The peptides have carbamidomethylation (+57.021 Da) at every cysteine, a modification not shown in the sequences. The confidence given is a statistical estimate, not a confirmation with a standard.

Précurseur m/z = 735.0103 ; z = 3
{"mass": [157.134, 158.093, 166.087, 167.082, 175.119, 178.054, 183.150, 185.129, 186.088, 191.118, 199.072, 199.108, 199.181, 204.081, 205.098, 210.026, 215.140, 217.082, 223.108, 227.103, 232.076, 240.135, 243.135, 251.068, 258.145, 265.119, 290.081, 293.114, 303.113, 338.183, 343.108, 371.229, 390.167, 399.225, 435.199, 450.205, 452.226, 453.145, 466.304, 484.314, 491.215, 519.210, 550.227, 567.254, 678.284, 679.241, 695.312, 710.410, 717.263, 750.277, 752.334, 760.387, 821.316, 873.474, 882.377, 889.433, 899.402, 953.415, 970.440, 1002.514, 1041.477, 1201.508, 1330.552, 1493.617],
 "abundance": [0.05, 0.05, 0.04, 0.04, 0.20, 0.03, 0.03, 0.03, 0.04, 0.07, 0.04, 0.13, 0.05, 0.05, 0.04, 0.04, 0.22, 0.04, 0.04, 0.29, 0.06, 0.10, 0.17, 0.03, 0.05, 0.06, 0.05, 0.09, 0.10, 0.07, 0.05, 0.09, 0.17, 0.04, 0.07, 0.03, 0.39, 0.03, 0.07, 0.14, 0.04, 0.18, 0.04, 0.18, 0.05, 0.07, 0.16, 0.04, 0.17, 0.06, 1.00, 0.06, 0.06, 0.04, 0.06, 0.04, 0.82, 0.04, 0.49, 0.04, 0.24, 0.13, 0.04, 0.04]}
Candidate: IEKLPEYECAAFGQDNYR
Probability: 0.99
Other candidates: nothing close
Calculated monoisotopic mass: 2202.0052 Da | Intensity explained: 86% | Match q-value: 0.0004 | Measured neutral mass: 2202.009 Da
Peak labels: {"y1-NH3": 158.093, "y1": 175.119, "int. GQ": 186.088, "int. PE-CO": 199.108, "int. CA-CO": 204.081, "int. FG": 205.098, "a2": 215.140, "int. PE": 227.103, "int. CA": 232.076, "int. EK-H2O": 240.135, "b2": 243.135, "int. EK": 258.145, "int. EY-CO": 265.119, "int. EC": 290.081, "int. EY": 293.114, "int. CAA": 303.113, "y2": 338.183, "b3": 371.229, "int. PEY": 390.167, "y3-NH3": 435.199, "y7^2+": 450.205, "y3": 452.226, "int. YEC": 453.145, "b4-H2O": 466.304, "b4": 484.314, "int. PEYE": 519.210, "y4-NH3": 550.227, "y4": 567.254, "y5-NH3": 678.284, "int. PEYEC": 679.241, "y5": 695.312, "b6": 710.410, "int. PEYECA": 750.277, "y6": 752.334, "b7": 873.474, "y7-NH3": 882.377, "y7": 899.402, "y8-NH3": 953.415, "y8": 970.440, "b8": 1002.514, "y9": 1041.477, "y10": 1201.508, "y11": 1330.552, "y12": 1493.617}

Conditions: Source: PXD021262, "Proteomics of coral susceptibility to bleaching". Sample conditions: organism: Montipora capitata; material: coral tissue and skeletal matrix. Cleavage enzyme: trypsin. Which instrument and fragmentation? Q Exactive and HCD.